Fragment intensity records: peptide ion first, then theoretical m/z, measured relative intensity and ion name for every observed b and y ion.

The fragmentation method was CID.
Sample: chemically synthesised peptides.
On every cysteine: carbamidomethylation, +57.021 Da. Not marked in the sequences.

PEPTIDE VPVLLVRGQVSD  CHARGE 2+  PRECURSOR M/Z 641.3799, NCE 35
(197.128, 12%) = b2|(221.077, 21%) = y2|(296.197, 17%) = b3|(320.145, 15%) = y3|(331.167, 1%) = y6(2+)|(380.701, 3%) = y7(2+)|(389.271, 2%) = b7(2+)|(409.281, 27%) = b4|(437.243, 3%) = y8(2+)|(448.204, 2%) = y4|
(481.811, 75%) = b9(2+)|(505.225, 20%) = y5|(522.365, 43%) = b5|(531.345, 93%) = b10(2+)|(543.319, 11%) = y10(2+)|(574.861, 53%) = b11(2+)|(591.846, 100%) = y11(2+)|(621.433, 30%) = b6|(661.326, 47%) = y6|(760.395, 86%) = y7|
(777.535, 57%) = b7|(834.556, 7%) = b8|(873.479, 74%) = y8|(962.615, 68%) = b9|(986.563, 54%) = y9|(1061.683, 65%) = b10|(1085.631, 32%) = y10|(1148.715, 2%) = b11|(1182.684, 5%) = y11

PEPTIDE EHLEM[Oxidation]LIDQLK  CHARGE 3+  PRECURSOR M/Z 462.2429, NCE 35
(147.113, 2%) = y1|(252.145, 2%) = y4(2+)|(260.197, 2%) = y2|(308.687, 15%) = y5(2+)|(328.639, 7%) = b5(2+)|(365.229, 6%) = y6(2+)|(380.193, 1%) = b3|(385.181, 23%) = b6(2+)|(388.255, 5%) = y3|(438.747, 3%) = y7(2+)|
(441.723, 56%) = b7(2+)|(499.237, 3%) = b8(2+)|(503.282, 100%) = y4|(509.235, 3%) = b4|(559.810, 2%) = y9(2+)|(563.266, 5%) = b9(2+)|(616.366, 37%) = y5|(619.808, 6%) = b10(2+)|(628.339, 2%) = y10(2+)|(656.271, 12%) = b5|
(729.451, 8%) = y6|(769.355, 27%) = b6|(882.439, 1%) = b7

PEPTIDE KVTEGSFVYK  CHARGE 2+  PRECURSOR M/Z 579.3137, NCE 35
(228.171, 8%) = b2|(310.176, 15%) = y2|(329.218, 1%) = b3|(409.245, 3%) = y3|(458.261, 5%) = b4|(506.261, 3%) = b9(2+)|(515.282, 1%) = b5|(556.313, 3%) = y4|(643.345, 3%) = y5|(700.366, 26%) = y6|
(749.383, 4%) = b7|(829.409, 15%) = y7|(848.451, 20%) = b8|(930.457, 100%) = y8|(1011.515, 16%) = b9|(1029.525, 51%) = y9